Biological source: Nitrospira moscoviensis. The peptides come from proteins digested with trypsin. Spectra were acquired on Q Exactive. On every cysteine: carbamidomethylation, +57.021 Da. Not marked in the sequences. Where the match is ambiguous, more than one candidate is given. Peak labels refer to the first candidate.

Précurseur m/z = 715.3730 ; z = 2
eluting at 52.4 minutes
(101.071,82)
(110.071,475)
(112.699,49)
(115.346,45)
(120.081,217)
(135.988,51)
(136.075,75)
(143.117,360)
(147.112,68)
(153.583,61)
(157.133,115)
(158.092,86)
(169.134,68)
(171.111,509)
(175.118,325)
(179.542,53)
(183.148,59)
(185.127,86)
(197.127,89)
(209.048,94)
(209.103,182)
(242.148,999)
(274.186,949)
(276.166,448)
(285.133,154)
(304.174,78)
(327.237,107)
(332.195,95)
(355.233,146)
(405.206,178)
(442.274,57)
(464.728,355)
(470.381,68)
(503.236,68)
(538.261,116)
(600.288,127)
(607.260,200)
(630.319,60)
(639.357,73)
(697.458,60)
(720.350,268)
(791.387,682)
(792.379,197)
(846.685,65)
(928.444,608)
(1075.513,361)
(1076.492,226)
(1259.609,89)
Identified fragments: 110.071 (imm. H), 120.081 (imm. F), 143.117 (a2), 157.133 (int(AL-CO)), 158.092 (y1-NH3), 171.111 (b2), 175.118 (y1), 185.127 (int(AL)), 209.103 (int(HA)), 242.148 (b3), 276.166 (y2), 285.133 (int(FH)), 327.237 (a4), 332.195 (int(ALF)), 355.233 (b4), 405.206 (y3), 464.728 (y8²⁺), 538.261 (y9²⁺), 607.260 (y5), 630.319 (y11²⁺), 639.357 (b6), 720.350 (y6), 791.387 (y7), 928.444 (y8), 1075.513 (y9)
Putative peptide: AVALFHALSDETR, high, 99%
Calculated mass: 1428.7361 Da | Share of listed intensity explained: 72% | Protein: Arsenical resistance operon repressor (arsR, A0A0K2GHY5) | Residues: 11-23 | Precursor neutral mass: 1428.731 Da | Order not shown by the fragments: A1-V2, S9-D10